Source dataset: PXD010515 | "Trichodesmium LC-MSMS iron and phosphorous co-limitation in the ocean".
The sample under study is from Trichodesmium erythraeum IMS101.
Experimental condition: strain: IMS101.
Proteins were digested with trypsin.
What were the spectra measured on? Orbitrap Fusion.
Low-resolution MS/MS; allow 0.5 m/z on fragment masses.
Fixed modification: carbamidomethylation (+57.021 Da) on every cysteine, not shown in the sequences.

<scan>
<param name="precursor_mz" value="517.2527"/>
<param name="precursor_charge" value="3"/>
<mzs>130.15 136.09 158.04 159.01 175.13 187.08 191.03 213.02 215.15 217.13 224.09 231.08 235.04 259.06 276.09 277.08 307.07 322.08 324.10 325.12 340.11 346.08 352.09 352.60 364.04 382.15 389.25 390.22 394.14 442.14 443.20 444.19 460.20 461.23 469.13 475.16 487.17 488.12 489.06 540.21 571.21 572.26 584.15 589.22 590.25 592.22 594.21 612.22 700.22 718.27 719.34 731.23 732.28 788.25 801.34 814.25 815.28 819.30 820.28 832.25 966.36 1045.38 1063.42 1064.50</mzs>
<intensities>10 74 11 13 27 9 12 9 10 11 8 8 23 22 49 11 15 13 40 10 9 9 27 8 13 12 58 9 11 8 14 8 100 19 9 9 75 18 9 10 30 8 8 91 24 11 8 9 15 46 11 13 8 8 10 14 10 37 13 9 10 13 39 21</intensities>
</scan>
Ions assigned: {"175.13": "y1 +R", "276.09": "y2 +T", "389.25": "y3 +L", "460.20": "y4 +A", "231.08": "y4^2", "589.22": "y5 +E", "718.27": "y6 +E", "819.30": "y7 +T", "966.36": "y8 +F", "1063.42": "y9 +P", "487.17": "b3 +YWH", "584.15": "b4 +P", "731.23": "b5 +F", "832.25": "b6 +T", "158.04": "y1-NH3", "259.06": "y2-NH3", "443.20": "y4-NH3", "571.21": "y5-H2O", "801.34": "y7-H2O", "469.13": "b3-H2O", "814.25": "b6-H2O", "322.08": "a2", "136.09": "immonium Y", "159.01": "immonium W", "390.22": "y3 13C", "461.23": "y4 13C", "488.12": "b3 13C", "590.25": "y5 13C", "719.34": "y6 13C", "732.28": "b5 13C", "820.28": "y7 13C", "1064.50": "y9 13C"}
Peptide: YWHPFTEEALTR
ID confidence: 0.99
Other possibilities: none in contention
Modifications: none; Formula: C73H100N18O20; Theoretical neutral mass: 1548.7361 Da; Explained intensity: 70%; Bond coverage: 9 of 11; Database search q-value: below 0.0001; From protein: Ferrochelatase (hemH, Q10WR6); Protein positions: 100-111